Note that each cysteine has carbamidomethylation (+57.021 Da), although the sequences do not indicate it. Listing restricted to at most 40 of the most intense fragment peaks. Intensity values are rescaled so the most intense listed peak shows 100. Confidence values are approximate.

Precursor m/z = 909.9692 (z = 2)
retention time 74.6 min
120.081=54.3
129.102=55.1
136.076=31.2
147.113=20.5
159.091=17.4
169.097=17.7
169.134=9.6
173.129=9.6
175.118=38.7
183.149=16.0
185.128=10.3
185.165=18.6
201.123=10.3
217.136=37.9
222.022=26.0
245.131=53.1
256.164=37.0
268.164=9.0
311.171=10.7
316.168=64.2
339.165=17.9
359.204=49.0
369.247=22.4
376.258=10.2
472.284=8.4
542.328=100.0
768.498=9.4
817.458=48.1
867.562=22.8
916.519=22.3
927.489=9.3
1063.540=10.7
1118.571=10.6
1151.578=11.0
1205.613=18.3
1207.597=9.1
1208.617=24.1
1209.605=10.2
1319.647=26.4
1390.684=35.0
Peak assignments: 120.081 [imm. F]; 175.118 [y1]; 185.128 [internal LA]; 217.136 [a2]; 245.131 [b2]; 256.164 [internal AIA]; 316.168 [b3]; 359.204 [y3]; 369.247 [internal LAIA]; 472.284 [y4]; 817.458 [y7]; 916.519 [y8]; 1118.571 [y10]; 1205.613 [y11]; 1319.647 [y12]; 1390.684 [y13]
Best hit: MLAIANSSDVPTFIPSR
Probability: 99%
Mods: none | Error: -5.9 ppm | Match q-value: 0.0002 | Protein's organism: Mus musculus | Precursor neutral mass: 1817.924 Da

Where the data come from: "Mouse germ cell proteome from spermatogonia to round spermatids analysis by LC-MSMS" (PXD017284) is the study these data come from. Material from Mus musculus was analysed. Experimental condition: material: male germ cells; fraction: fraction 5. Digestion was done with trypsin. Tandem mass spectra were obtained on Q Exactive HF by means of HCD fragmentation.